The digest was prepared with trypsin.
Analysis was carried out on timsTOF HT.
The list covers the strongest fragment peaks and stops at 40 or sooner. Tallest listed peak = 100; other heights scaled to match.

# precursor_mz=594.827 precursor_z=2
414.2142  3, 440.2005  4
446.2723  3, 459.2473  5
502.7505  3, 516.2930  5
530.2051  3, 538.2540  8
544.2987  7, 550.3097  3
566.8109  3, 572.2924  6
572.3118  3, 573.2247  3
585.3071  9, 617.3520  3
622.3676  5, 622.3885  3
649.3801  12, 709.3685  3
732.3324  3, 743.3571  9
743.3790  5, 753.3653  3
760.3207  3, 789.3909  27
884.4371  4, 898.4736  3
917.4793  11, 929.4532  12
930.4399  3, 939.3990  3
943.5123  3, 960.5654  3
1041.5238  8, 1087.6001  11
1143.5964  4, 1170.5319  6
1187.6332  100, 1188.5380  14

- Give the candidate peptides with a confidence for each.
  TGLKGNDGWIK - 98%

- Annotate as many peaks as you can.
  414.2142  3 none, 440.2005  4 none
446.2723  3 y3, 459.2473  5 y8 2+
502.7505  3 none, 516.2930  5 none
530.2051  3 none, 538.2540  8 none
544.2987  7 y10 2+, 550.3097  3 none
566.8109  3 none, 572.2924  6 none
572.3118  3 none, 573.2247  3 none
585.3071  9 none, 617.3520  3 none
622.3676  5 none, 622.3885  3 none
649.3801  12 none, 709.3685  3 none
732.3324  3 none, 743.3571  9 none
743.3790  5 b8, 753.3653  3 none
760.3207  3 none, 789.3909  27 y7
884.4371  4 none, 898.4736  3 none
917.4793  11 y8, 929.4532  12 b9
930.4399  3 none, 939.3990  3 none
943.5123  3 none, 960.5654  3 none
1041.5238  8 none, 1087.6001  11 y10
1143.5964  4 none, 1170.5319  6 none
1187.6332  100 none, 1188.5380  14 none

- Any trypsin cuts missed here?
  No cut occurred after K4, so the count is 1.

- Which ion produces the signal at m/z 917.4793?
  That's y8 at m/z 917.4793, in other words the last 8 residues (KGNDGWIK), charge 1+.

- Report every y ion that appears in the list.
  y3, y7, y8 and y10.

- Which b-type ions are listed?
  b8 and b9.